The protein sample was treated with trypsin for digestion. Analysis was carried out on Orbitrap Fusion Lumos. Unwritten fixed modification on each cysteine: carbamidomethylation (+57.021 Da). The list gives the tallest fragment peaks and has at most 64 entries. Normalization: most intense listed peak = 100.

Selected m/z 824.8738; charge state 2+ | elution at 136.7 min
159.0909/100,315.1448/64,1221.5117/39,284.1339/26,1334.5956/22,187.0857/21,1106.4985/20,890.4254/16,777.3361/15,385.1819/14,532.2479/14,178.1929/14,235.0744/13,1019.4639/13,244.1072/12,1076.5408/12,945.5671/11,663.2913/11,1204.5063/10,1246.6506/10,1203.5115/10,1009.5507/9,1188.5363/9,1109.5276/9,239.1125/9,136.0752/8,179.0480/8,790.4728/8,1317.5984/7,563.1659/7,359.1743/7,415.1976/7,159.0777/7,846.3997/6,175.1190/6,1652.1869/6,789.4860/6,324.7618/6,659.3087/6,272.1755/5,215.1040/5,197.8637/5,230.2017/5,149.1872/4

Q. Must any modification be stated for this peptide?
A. None.

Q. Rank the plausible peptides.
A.
* AGWLDSELNMFTHQ, probability 99%

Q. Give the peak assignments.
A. 159.0909 [W immonium]; 239.1125 [internal-TH]; 244.1072 [internal-GW]; 284.1339 [y2+]; 315.1448 [b3+]; 359.1743 [internal-LNM]; 385.1819 [y3+]; 415.1976 [internal-WLD]; 532.2479 [y4+]; 663.2913 [y5+]; 777.3361 [y6+]; 890.4254 [y7+]; 1019.4639 [y8+]; 1106.4985 [y9+]; 1203.5115 [y10-H2O+]; 1204.5063 [y10-NH3+]; 1221.5117 [y10+]; 1317.5984 [y11-NH3+]; 1334.5956 [y11+]

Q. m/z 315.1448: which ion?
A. Peak at m/z 315.1448, assigned b3+: the first 3 residues (AGW), charge 1+.

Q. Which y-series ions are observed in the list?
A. y2, y3, y4, y5, y6, y7, y8, y9, y10 and y11.